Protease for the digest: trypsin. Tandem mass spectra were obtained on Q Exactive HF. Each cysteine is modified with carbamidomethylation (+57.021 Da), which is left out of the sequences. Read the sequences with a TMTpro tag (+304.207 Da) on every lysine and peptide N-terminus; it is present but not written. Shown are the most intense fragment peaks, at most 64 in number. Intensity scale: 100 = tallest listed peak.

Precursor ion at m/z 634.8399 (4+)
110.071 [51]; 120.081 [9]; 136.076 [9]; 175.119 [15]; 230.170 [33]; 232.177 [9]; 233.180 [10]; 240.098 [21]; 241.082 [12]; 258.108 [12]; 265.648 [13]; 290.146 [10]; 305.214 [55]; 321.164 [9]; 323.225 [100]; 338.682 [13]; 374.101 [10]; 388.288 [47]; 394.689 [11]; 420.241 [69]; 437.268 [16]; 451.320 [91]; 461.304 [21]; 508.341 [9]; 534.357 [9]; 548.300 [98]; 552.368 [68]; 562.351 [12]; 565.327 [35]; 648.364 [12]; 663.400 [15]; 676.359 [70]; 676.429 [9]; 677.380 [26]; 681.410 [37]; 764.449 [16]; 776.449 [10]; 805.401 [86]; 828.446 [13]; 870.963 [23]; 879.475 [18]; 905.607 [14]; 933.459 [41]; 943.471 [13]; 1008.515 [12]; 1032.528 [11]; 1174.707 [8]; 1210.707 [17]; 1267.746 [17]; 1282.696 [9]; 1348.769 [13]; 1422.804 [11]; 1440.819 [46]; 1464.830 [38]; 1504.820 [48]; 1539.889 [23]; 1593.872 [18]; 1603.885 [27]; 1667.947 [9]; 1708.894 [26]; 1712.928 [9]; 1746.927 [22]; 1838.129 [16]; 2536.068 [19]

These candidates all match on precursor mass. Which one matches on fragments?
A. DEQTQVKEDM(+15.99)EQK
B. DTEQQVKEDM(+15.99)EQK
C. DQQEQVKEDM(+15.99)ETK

C fits best. Matches among the b and y ions: 2 for A, 3 for B and 16 for C.

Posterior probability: 99%
Interpreted peaks:
- 240.098: int. QE-H2O
- 258.108: int. QE
- 305.214: cleaved tag
- 420.241: b1
- 451.320: y1
- 534.357: y2-H2O
- 548.300: b2
- 552.368: y2
- 562.351: int. KE
- 648.364: a3
- 663.400: y3-H2O
- 676.359: b3
- 677.380: int. KED
- 681.410: y3
- 764.449: y4-CH4SO
- 776.449: int. VKED
- 805.401: b4
- 828.446: y4
- 879.475: y5-CH4SO
- 933.459: b5
- 943.471: y5
- 1008.515: y6-CH4SO
- 1032.528: b6
- 1440.819: y7-CH4SO
- 1464.830: b7
- 1504.820: y7
- 1539.889: y8-CH4SO
- 1593.872: b8
- 1603.885: y8
- 1667.947: y9-CH4SO
- 1708.894: b9